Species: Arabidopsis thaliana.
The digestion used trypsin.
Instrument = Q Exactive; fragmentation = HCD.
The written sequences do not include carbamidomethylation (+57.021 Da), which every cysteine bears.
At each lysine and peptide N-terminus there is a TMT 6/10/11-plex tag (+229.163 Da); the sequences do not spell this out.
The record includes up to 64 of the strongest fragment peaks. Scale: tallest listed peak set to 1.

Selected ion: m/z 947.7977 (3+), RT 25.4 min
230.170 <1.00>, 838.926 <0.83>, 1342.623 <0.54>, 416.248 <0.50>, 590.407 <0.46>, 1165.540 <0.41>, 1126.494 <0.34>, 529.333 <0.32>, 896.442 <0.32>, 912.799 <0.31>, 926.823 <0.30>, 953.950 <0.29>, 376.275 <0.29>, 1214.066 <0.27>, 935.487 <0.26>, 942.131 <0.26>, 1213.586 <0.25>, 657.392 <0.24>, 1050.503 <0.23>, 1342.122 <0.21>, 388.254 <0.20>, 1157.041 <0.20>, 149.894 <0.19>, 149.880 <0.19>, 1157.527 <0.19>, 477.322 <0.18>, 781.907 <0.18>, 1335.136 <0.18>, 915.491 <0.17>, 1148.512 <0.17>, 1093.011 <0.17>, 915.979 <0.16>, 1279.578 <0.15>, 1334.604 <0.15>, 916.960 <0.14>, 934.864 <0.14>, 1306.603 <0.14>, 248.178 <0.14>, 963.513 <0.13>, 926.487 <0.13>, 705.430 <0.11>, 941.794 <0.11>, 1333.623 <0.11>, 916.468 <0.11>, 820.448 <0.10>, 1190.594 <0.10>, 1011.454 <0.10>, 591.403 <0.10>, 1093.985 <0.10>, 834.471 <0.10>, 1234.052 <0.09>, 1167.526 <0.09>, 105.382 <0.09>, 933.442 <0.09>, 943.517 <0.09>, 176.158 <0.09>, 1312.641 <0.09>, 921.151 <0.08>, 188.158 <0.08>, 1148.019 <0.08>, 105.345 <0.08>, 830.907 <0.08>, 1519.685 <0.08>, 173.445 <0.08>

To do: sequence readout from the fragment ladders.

Precursor (3+) at m/z 947.7977: neutral mass 2840.371 Da.

y ladder, read from the C-terminal end, beginning with water plus a proton (19.018):
y1 376.275: +357.257 = K(+229.16)
y2 477.322: +101.047 = T
y3 590.407: +113.085 = L/I
y4 705.430: +115.023 = D
y5 834.471: +129.041 = E
y6 963.513: +129.042 = E
Remaining mass between the last y ion and MH+: 1877.87 = a gap that this step does not resolve

b ions, from the N-terminus, starting at a proton (1.007):
b1 416.248: +415.241 = W with the terminal +229.16
b2 529.333: +113.085 = L/I
b3 657.392: +128.059 = Q
b4 820.448: +163.056 = Y
b5 935.487: +115.039 = D
b6 1050.503: +115.016 = D
b7 1165.540: +115.037 = D
b8 1279.578: +114.038 = N

Between the cleavages of b 1279.578 and y 963.513, by the precursor mass: 599.29 = a gap that this step does not resolve

Sequence with mass gaps: WLQYDDDN<gap 599.29>EEDLTK. L is written for L/I.

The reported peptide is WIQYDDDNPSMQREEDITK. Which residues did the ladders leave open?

PSMQR accounts for the 599.29 gap (calc. 599.285).
Total: 2840.369 Da calculated, 2840.371 Da from the precursor.

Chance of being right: 0.99
Ion assignments:
  230.170 tag ion
  376.275 y1
  388.254 a1
  416.248 b1
  477.322 y2
  529.333 b2
  590.407 y3
  657.392 b3
  705.430 y4
  781.907 y11++
  820.448 b4
  834.471 y5
  838.926 y12++
  896.442 y13++
  935.487 b5
  941.794 precursor-H2O+++
  942.131 precursor-NH3+++
  953.950 y14++
  963.513 y6
  1011.454 y15++
  1050.503 b6
  1093.011 y16++
  1126.494 b16++
  1148.019 y17-H2O++
  1148.512 b7-NH3
  1157.041 y17++
  1165.540 b7
  1213.586 y18++
  1279.578 b8